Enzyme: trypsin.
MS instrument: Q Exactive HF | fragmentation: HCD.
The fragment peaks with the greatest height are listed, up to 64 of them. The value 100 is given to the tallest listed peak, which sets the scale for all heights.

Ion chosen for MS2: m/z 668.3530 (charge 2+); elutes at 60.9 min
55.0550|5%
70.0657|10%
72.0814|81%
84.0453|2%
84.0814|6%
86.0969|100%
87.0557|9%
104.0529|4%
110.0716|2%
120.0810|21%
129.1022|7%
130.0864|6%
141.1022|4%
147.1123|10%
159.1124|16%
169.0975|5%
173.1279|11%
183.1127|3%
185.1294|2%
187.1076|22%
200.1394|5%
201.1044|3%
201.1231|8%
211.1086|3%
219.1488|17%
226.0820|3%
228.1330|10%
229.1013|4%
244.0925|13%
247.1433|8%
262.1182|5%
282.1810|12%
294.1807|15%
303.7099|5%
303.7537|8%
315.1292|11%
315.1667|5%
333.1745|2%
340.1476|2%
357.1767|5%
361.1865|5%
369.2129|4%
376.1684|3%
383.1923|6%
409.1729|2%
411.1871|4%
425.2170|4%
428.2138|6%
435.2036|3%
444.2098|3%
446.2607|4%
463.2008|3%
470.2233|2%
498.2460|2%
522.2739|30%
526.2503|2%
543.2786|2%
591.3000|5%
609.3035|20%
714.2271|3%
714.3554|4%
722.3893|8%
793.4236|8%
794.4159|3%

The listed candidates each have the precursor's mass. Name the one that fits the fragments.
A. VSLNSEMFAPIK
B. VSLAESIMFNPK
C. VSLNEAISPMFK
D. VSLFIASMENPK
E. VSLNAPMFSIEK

(C)
b and y ions matched in the spectrum: 2 for A, 2 for B, 9 for C, 2 for D and 2 for E.

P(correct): 99%
Marked peaks:
70.0657 immonium P
72.0814 immonium V
84.0453 immonium E-H2O
84.0814 immonium K-NH3
86.0969 immonium L/I
87.0557 immonium N
104.0529 immonium M
120.0810 immonium F
129.1022 y1-H2O+
130.0864 y1-NH3+
147.1123 y1+
159.1124 a2+
169.0975 b2-H2O+
173.1279 SL-CO internal
183.1127 SL-H2O internal
185.1294 AI internal
187.1076 b2+
200.1394 LN-CO internal
201.1044 PM-CO internal
201.1231 SL internal
226.0820 NE-H2O internal
228.1330 LN internal
229.1013 PM internal
244.0925 NE internal
282.1810 b3-H2O+
294.1807 y2+
315.1292 NEA internal
315.1667 SLN internal
357.1767 LNE internal
369.2129 AISP internal
376.1684 PMF internal
425.2170 y3+
428.2138 LNEA internal
444.2098 SLNE internal
463.2008 SPMF internal
522.2739 y4+
526.2503 b5-NH3+
543.2786 b5+
591.3000 y5-H2O+
609.3035 y5+
722.3893 y6+
793.4236 y7+